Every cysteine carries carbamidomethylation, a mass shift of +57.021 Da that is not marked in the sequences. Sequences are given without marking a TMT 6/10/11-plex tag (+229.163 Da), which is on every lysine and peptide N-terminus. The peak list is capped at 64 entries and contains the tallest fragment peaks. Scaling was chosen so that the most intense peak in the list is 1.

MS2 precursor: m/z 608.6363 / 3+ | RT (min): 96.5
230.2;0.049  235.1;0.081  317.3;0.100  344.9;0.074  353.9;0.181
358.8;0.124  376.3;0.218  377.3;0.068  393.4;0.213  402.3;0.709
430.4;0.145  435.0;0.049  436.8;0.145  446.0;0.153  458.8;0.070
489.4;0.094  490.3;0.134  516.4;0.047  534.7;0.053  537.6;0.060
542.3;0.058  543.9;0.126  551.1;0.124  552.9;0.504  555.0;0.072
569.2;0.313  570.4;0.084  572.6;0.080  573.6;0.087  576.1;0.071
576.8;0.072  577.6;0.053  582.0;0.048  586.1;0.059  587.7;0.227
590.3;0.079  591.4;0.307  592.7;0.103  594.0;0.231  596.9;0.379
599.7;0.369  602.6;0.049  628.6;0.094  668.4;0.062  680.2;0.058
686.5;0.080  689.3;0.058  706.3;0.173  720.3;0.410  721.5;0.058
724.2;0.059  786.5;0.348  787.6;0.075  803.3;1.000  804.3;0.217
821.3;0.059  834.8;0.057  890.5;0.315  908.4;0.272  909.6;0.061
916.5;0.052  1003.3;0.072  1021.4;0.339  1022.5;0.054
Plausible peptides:
- FLN[Deamidated]DTSLPHSCFR | 95%
Modifications: deamidation on N3; Elemental formula: C78[13C]4H123N20[15N]O24S; Monoisotopic mass: 1822.8875 Da; Explained intensity: 50%; Backbone bonds with an ion: 8 of 12; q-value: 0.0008
Peak assignments:
230.2;0.049[unknown]  235.1;0.081[unknown]  317.3;0.100[unknown]  344.9;0.074[unknown]  353.9;0.181[y5++]
358.8;0.124[unknown]  376.3;0.218[unknown]  377.3;0.068[unknown]  393.4;0.213[y6-H2O++]  402.3;0.709[y6++]
430.4;0.145[unknown]  435.0;0.049[unknown]  436.8;0.145[unknown]  446.0;0.153[unknown]  458.8;0.070[y7++]
489.4;0.094[unknown]  490.3;0.134[b2+]  516.4;0.047[unknown]  534.7;0.053[unknown]  537.6;0.060[unknown]
542.3;0.058[unknown]  543.9;0.126[y9-H2O++]  551.1;0.124[b8-H2O++ or y4-H2O+]  552.9;0.504[y9++]  555.0;0.072[unknown]
569.2;0.313[y4+]  570.4;0.084[unknown]  572.6;0.080[unknown]  573.6;0.087[unknown]  576.1;0.071[unknown]
576.8;0.072[unknown]  577.6;0.053[unknown]  582.0;0.048[unknown]  586.1;0.059[unknown]  587.7;0.227[unknown]
590.3;0.079[unknown]  591.4;0.307[unknown]  592.7;0.103[unknown]  594.0;0.231[unknown]  596.9;0.379[unknown]
599.7;0.369[unknown]  602.6;0.049[unknown]  628.6;0.094[b9++]  668.4;0.062[unknown]  680.2;0.058[unknown]
686.5;0.080[unknown]  689.3;0.058[unknown]  706.3;0.173[y5+]  720.3;0.410[b4+]  721.5;0.058[b4+ 13C]
724.2;0.059[y12++]  786.5;0.348[unknown]  787.6;0.075[unknown]  803.3;1.000[y6+]  804.3;0.217[y6+ 13C]
821.3;0.059[b5+]  834.8;0.057[unknown]  890.5;0.315[unknown]  908.4;0.272[b6+]  909.6;0.061[unknown]
916.5;0.052[y7+]  1003.3;0.072[unknown]  1021.4;0.339[b7+]  1022.5;0.054[b7+ 13C]

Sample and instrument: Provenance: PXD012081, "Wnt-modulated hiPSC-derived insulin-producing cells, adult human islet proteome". In terms of species, the sample is from Homo sapiens. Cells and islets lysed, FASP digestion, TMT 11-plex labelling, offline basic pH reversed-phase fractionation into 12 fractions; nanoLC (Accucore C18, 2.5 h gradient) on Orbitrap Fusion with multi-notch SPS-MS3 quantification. Sample details: run type: fraction series; material: hiPSC-derived pancreatic endocrine cells and adult pancreatic islets (mixed in TMT pool); extract: basic pH reversed-phase peptide fraction. For digestion, trypsin was used. Setup: Orbitrap Fusion, CID. Low-resolution MS/MS; allow 0.5 m/z on fragment masses.